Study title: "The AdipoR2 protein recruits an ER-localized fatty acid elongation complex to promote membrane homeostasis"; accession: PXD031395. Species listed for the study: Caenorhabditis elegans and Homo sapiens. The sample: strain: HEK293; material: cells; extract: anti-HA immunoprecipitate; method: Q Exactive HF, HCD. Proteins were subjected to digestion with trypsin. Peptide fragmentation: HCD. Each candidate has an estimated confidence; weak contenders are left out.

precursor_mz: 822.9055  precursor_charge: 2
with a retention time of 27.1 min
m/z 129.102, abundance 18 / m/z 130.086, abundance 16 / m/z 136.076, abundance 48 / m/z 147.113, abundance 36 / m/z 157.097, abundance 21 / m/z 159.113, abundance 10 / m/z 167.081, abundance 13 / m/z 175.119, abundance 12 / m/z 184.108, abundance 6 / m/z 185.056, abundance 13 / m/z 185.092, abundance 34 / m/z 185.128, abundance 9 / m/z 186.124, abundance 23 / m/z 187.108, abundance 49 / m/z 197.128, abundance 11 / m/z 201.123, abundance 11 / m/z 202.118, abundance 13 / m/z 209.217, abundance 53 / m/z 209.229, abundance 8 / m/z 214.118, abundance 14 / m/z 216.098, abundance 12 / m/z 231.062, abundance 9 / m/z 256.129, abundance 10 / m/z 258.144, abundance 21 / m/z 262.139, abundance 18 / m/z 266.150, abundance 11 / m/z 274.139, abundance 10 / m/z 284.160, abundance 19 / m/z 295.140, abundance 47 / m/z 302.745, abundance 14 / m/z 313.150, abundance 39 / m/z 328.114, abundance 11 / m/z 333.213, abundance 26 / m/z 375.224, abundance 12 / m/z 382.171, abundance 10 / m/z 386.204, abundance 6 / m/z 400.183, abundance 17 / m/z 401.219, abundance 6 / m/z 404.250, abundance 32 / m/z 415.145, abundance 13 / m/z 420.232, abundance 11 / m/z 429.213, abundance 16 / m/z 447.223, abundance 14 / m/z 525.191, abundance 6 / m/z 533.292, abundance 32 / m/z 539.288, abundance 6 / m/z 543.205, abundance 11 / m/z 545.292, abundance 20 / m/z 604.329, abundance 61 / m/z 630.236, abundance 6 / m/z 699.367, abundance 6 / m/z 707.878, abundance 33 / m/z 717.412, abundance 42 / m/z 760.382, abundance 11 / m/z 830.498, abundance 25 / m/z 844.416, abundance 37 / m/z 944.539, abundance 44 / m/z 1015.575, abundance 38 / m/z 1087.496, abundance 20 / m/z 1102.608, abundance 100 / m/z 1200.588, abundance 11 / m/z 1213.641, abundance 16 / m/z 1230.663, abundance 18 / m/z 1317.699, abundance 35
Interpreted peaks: [(147.113, "y1"), (333.213, "y2"), (404.250, "y3"), (533.292, "y4"), (604.329, "y5"), (717.412, "y6"), (830.498, "y7"), (944.539, "y8"), (1015.575, "y9"), (1102.608, "y10"), (1230.663, "y11"), (1317.699, "y12"), (707.878, "y13^2+"), (231.062, "b2"), (328.114, "b3"), (415.145, "b4"), (543.205, "b5"), (630.236, "b6"), (129.102, "y1-H2O"), (130.086, "y1-NH3"), (1213.641, "y11-NH3"), (699.367, "y13-NH3^2+"), (525.191, "b5-H2O"), (157.097, "internal-PS-CO"), (167.081, "internal-PS-H2O"), (185.092, "internal-PS"), (185.128, "internal-LA"), (216.098, "internal-SQ"), (258.144, "internal-AK(cm)"), (295.140, "internal-PSQ-H2O"), (313.150, "internal-PSQ"), (386.204, "internal-SANL"), (400.183, "internal-PSQS")]
Ranked matches: {"DDPSQSANLLAEAK(cm)K": "75%", "something else": "25%"}